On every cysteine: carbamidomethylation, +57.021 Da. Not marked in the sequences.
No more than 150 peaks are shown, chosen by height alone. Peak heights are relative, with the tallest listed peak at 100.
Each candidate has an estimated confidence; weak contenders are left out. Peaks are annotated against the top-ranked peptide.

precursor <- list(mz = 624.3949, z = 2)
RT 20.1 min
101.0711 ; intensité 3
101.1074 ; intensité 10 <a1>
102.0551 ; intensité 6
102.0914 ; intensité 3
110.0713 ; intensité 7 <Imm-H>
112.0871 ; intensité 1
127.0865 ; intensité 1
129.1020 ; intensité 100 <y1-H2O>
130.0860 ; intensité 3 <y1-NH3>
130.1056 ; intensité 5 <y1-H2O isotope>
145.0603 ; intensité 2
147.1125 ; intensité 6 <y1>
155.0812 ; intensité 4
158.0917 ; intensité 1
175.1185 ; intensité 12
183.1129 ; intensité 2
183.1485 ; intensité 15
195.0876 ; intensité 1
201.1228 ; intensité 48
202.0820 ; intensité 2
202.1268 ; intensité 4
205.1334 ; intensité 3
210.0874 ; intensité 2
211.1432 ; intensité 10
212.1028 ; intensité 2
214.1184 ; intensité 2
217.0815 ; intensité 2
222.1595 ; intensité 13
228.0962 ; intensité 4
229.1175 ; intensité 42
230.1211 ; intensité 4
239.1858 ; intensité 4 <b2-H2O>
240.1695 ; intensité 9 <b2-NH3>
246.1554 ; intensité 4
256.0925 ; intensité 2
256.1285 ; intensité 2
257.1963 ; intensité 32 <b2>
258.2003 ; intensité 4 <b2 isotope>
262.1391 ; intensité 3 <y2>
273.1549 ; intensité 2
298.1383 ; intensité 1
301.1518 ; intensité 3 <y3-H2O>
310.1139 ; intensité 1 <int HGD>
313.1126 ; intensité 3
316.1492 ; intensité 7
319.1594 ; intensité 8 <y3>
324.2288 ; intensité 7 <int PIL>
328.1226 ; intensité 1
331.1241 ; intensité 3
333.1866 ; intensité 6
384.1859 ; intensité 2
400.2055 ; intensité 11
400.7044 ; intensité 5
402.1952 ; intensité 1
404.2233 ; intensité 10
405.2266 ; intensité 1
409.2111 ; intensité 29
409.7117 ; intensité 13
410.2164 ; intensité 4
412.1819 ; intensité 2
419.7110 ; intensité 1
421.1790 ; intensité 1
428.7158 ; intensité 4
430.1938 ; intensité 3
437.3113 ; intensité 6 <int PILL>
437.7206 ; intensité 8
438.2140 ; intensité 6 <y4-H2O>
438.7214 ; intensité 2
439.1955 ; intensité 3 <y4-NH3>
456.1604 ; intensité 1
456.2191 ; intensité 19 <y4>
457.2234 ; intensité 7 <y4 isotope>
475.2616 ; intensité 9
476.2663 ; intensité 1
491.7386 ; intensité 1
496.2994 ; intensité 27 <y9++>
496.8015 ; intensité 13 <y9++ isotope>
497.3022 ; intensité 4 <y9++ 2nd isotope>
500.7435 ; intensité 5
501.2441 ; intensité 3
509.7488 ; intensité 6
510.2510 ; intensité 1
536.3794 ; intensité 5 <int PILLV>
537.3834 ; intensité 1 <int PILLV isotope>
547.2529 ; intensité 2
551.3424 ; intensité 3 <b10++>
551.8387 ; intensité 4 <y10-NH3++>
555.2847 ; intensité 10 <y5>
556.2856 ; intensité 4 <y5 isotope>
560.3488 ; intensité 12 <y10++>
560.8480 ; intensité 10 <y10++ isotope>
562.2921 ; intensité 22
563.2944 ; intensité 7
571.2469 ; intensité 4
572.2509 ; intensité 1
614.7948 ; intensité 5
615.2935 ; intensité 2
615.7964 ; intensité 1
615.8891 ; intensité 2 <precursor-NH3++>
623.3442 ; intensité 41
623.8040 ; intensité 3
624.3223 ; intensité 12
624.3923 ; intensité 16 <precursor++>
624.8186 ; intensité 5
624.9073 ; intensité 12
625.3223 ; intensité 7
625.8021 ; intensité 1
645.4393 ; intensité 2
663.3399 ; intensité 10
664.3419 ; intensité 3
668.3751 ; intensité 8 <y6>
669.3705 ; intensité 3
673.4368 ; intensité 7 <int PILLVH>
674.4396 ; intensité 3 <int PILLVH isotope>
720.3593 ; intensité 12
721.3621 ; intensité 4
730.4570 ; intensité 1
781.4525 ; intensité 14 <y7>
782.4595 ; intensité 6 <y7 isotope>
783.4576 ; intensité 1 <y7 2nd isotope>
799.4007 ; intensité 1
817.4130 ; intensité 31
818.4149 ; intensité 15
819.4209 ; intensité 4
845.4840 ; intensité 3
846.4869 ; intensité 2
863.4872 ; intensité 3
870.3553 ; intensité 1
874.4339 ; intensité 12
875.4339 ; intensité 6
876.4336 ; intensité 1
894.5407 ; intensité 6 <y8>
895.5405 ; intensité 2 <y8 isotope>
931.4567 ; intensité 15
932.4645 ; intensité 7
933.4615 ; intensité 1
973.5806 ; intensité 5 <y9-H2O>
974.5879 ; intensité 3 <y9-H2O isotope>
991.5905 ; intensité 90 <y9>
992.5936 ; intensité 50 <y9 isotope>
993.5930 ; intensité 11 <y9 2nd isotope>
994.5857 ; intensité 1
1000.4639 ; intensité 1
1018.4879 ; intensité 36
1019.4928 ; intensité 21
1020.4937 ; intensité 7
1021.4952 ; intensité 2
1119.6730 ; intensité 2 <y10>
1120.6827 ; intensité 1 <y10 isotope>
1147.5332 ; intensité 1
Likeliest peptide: KKPILLVHGDK
Posterior probability: 0.99
Molecular formula: C58H102N16O14; Monoisotopic mass: 1246.7761 Da; Precursor mass error: -0.7 ppm; Matched intensity: 45%; Bond coverage: 10 of 10; From protein: Tyrosyl-DNA phosphodiesterase 1 (TDP1, Q9NUW8); Position in protein: 221-231; Species: Homo sapiens; Residues the ladder does not order: none

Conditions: Origin (species): Homo sapiens. The sample: strain: K562; treatment: none (nuclear proteome); extract: nuclear extract, FASP digest; method: label-free, SAX fractionation; fraction: SAX pH 11. The protease here was trypsin. The experiment used HCD for fragmentation.